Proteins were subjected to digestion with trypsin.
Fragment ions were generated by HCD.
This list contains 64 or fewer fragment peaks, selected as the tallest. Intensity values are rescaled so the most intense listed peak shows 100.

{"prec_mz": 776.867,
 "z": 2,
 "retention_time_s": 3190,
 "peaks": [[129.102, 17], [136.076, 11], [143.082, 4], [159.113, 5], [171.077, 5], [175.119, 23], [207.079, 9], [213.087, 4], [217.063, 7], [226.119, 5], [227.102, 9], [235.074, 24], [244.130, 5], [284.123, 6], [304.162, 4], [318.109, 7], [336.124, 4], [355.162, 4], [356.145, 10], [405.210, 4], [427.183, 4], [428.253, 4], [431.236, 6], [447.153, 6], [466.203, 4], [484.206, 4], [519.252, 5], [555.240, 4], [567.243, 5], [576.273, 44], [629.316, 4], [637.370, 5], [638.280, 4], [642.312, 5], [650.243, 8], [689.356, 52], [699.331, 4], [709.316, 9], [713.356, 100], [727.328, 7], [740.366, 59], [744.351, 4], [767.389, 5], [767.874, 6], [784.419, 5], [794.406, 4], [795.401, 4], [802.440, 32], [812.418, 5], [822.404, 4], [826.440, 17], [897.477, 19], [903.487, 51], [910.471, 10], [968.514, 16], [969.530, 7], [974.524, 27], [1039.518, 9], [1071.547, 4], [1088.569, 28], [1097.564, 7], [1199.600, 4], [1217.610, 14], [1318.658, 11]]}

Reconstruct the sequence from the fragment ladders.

The neutral mass of the precursor (m/z 776.867, 2+) is 1551.719 Da.

The y series is read from the C-terminus and starts from water plus a proton (19.018):
y1 175.119: +156.101 = R
y2 304.162: +129.043 = E
y3 405.210: +101.048 = T
y4 519.252: +114.042 = N
y5 576.273: +57.021 = G
y6 689.356: +113.083 = L/I
y7 802.440: +113.084 = L/I
y8 903.487: +101.047 = T
y9 974.524: +71.037 = A
y10 1088.569: +114.045 = N
y11 1217.610: +129.041 = E
y12 1318.658: +101.048 = T
Gap between the last y ion and the whole peptide (MH+): 234.07 = a gap that fits M(+15.99) + S (order open)

b-ion series, N-terminus onward, starting at 1.007 (a proton):
b2 235.074: +234.067 = a gap that fits M(+15.99) + S (order open)
b3 336.124: +101.050 = T
b 650.243: +314.119 = a gap that fits Q + W (order open)

These singly charged ions give only part of the sequence: {234.067}TENATLLGNTER. Any L could be I.

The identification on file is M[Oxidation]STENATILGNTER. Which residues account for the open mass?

234.067: M[Oxidation]S, 234.067 by calculation
Whole peptide: calculated 1551.720 Da, measured 1551.719.

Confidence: confident
Fragment ions: 171.077 (b2-CH4SO), 175.119 (y1), 207.079 (a2), 217.063 (b2-H2O), 235.074 (b2), 304.162 (y2), 318.109 (b3-H2O), 336.124 (b3), 405.210 (y3), 447.153 (b4-H2O), 519.252 (y4), 576.273 (y5), 650.243 (b6), 689.356 (y6), 802.440 (y7), 903.487 (y8), 974.524 (y9), 1071.547 (y10-NH3), 1088.569 (y10), 1199.600 (y11-H2O), 1217.610 (y11), 1318.658 (y12)